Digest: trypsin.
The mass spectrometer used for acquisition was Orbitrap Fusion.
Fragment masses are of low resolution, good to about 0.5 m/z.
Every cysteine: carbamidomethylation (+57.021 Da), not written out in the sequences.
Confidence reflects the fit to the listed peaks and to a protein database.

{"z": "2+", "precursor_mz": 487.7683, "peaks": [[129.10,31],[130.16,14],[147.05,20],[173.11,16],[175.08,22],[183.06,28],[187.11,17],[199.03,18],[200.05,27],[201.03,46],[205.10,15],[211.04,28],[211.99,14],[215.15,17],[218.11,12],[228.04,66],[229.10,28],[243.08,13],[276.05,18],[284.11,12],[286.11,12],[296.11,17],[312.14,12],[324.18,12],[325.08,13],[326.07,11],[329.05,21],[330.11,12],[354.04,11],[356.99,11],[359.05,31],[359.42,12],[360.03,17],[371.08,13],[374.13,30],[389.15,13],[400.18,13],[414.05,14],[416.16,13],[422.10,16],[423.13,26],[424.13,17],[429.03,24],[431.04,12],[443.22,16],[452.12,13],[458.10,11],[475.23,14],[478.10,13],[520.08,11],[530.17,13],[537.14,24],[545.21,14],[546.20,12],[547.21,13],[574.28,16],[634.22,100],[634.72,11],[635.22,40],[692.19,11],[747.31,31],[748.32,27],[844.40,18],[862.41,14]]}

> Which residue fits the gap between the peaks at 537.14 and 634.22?
A difference of 97.08 is observed; it matches proline (P), residue mass 97.05.

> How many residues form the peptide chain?
Number of residues: 8.

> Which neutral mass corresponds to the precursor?
973.522 Da, i.e. (m/z − 1.00728) × 2.

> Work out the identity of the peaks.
[(147.05, "y1"), (276.05, "y2"), (423.13, "y3"), (537.14, "y4"), (634.22, "y5"), (747.31, "y6"), (374.13, "y6++"), (228.04, "b2"), (129.10, "y1-H2O"), (211.04, "b2-NH3"), (324.18, "b3-NH3"), (200.05, "a2")]

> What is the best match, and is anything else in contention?
#1 LNLPNFEK	99%

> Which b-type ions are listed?
b2.

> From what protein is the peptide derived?
Uncharacterized protein (Tery_2237, Q112V8), residues 6 to 13.